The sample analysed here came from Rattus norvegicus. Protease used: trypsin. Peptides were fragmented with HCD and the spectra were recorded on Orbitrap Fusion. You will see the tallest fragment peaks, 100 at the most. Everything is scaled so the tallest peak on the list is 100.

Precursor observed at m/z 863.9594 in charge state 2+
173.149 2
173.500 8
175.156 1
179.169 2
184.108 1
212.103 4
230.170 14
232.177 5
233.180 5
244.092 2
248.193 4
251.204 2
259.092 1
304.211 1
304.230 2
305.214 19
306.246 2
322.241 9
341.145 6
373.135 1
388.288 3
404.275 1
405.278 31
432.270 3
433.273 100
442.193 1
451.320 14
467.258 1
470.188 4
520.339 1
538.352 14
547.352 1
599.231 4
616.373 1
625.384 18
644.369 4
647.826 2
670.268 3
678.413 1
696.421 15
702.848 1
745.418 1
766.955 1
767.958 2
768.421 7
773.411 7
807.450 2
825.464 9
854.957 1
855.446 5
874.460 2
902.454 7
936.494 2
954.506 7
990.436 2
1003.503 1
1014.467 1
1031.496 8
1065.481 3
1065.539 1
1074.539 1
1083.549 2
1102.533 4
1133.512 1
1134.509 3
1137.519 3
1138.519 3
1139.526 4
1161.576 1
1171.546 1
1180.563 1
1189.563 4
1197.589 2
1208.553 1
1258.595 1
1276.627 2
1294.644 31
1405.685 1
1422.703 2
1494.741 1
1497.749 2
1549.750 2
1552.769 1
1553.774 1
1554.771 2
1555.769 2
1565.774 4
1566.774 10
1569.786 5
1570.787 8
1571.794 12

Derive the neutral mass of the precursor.
1725.904 Da, from (m/z − 1.00728) × 2.

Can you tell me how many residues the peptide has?
Number of residues: 10.

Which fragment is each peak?
451.32 y1, 538.35 y2, 625.38 y3, 696.42 y4, 825.46 y5, 954.51 y6, 1083.55 y7, 1197.59 y8, 1294.64 y9, 647.83 y9 2+, 433.27 b1, 644.37 b3, 773.41 b4, 902.45 b5, 1031.50 b6, 1102.53 b7, 1189.56 b8, 520.34 y2-H2O, 678.41 y4-H2O, 807.45 y5-H2O, 936.49 y6-H2O, 1065.54 y7-H2O, 1180.56 y8-NH3, 1276.63 y9-H2O, 1014.47 b6-NH3, 1171.55 b8-H2O, 1258.60 b9-H2O, 405.28 a1, 616.37 a3, 745.42 a4, 874.46 a5, 1003.50 a6, 1074.54 a7, 1161.58 a8, 854.96 parent-H2O 2+, 855.45 parent-NH3 2+, 184.11 internal PN-CO, 212.10 internal PN, 244.09 internal NE, 259.09 internal EE, 341.15 internal PNE, 373.14 internal NEE, 470.19 internal PNEE, 599.23 internal PNEEE, 670.27 internal PNEEEA, 305.21 tag ion

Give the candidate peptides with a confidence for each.
(tmtpro)-QPNEEEASSK(tmtpro)
Match confidence: 0.99
Also possible: none

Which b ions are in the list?
b1, b3, b4, b5, b6, b7 and b8.

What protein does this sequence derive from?
Splicing factor 3A subunit 1 (Sf3a1, D3ZQM0), residues 21 to 30.